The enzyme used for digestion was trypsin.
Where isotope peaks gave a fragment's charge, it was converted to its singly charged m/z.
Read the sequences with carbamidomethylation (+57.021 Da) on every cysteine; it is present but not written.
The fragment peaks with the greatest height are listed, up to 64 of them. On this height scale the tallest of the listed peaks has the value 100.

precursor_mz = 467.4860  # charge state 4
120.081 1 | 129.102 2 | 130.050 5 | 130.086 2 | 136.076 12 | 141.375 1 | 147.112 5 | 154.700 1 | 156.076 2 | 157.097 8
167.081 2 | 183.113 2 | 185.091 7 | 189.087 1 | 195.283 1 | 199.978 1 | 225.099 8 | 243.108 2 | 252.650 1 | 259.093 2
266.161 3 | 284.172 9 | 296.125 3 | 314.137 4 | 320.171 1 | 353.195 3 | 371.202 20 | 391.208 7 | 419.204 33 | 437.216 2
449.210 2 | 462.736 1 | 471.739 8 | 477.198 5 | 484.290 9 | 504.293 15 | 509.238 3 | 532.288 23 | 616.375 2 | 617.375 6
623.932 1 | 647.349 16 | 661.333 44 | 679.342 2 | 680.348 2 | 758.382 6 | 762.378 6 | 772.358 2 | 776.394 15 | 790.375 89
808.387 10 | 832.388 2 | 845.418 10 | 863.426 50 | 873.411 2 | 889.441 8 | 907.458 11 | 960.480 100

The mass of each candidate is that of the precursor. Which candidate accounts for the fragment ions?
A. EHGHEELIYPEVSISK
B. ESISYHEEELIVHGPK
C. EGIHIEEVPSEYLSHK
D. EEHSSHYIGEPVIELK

C
Count the b and y ions that match: 1 for A, 1 for B, 12 for C and 2 for D.

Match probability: 99%
Identified fragments: y1-H2O (129.102), y1-NH3 (130.086), Imm-Y (136.076), y1 (147.112), PS-CO internal (157.097), PS-H2O internal (167.081), PS internal (185.091), SH internal (225.099), EE internal (259.093), y2-H2O (266.161), y2 (284.172), PSE-H2O internal (296.125), PSE internal (314.137), y3-H2O (353.195), y3 (371.202), b4-H2O (419.204), b4 (437.216), y8-H2O(2+) (471.739), PSEY internal (477.198), y4 (484.290), HIEE internal (509.238), b5-H2O (532.288), y5 (647.349), b6-H2O (661.333), b6 (679.342), y6-H2O (758.382), y6 (776.394), b7-H2O (790.375), b7 (808.387), y7-H2O (845.418), y7 (863.426), b8-H2O (889.441), b8 (907.458), y8 (960.480)